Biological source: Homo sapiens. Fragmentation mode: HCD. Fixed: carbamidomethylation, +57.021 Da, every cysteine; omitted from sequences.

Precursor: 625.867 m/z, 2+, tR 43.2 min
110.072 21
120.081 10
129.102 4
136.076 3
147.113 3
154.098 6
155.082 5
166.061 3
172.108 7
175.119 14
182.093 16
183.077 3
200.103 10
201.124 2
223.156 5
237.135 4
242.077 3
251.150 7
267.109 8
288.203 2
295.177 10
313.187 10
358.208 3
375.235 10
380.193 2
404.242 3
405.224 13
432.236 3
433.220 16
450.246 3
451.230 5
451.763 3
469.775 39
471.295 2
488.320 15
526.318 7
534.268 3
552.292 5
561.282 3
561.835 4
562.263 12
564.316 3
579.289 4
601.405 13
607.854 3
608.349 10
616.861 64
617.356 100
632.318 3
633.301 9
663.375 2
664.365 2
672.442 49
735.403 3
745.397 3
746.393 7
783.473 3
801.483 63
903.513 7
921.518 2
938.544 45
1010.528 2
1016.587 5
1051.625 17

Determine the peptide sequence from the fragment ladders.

Neutral precursor mass: 1249.719 Da, from m/z 625.867 at charge 2+.

y series | from C-terminus | start H2O + H+ (19.018):
y1 175.119: +156.101 = R
y2 288.203: +113.084 = L/I
y3 375.235: +87.032 = S
y4 488.320: +113.085 = L/I
y5 601.405: +113.085 = L/I
y6 672.442: +71.037 = A
y7 801.483: +129.041 = E
y8 938.544: +137.061 = H
y9 1051.625: +113.081 = L/I
Beyond the last y ion, up to the whole peptide (MH+): 199.10 = tentatively A + Q, order unknown

We read the b series from the N-terminus, starting from a proton (1.007):
b2 200.103: +199.096 = tentatively A + Q, order unknown
b3 313.187: +113.084 = L/I
b4 450.246: +137.059 = H
b5 579.289: +129.043 = E

From these steps alone: [199.096 Da]LHEALLSLR. L = Leu or Ile.

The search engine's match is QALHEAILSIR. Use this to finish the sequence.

Gap 199.096 -> QA (199.096)
The peptide's calculated mass is 1249.714 Da.

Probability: 99%
Peak labels: {"175.12": "y1", "288.20": "y2", "375.24": "y3", "488.32": "y4", "601.41": "y5", "672.44": "y6", "801.48": "y7", "938.54": "y8", "469.78": "y8++", "1051.63": "y9", "526.32": "y9++", "561.84": "y10++", "200.10": "b2", "313.19": "b3", "450.25": "b4", "579.29": "b5", "358.21": "y3-NH3", "471.30": "y4-NH3", "783.47": "y7-H2O", "921.52": "y8-NH3", "182.09": "b2-H2O", "183.08": "b2-NH3", "295.18": "b3-H2O", "432.24": "b4-H2O", "433.22": "b4-NH3", "561.28": "b5-H2O", "562.26": "b5-NH3", "632.32": "b6-H2O", "633.30": "b6-NH3", "745.40": "b7-H2O", "172.11": "a2", "616.86": "p-H2O++", "617.36": "p-NH3++", "201.12": "int LS", "223.16": "int LH-CO", "251.15": "int LH", "267.11": "int HE", "380.19": "int LHE", "451.23": "int ALHE", "110.07": "imm. H"}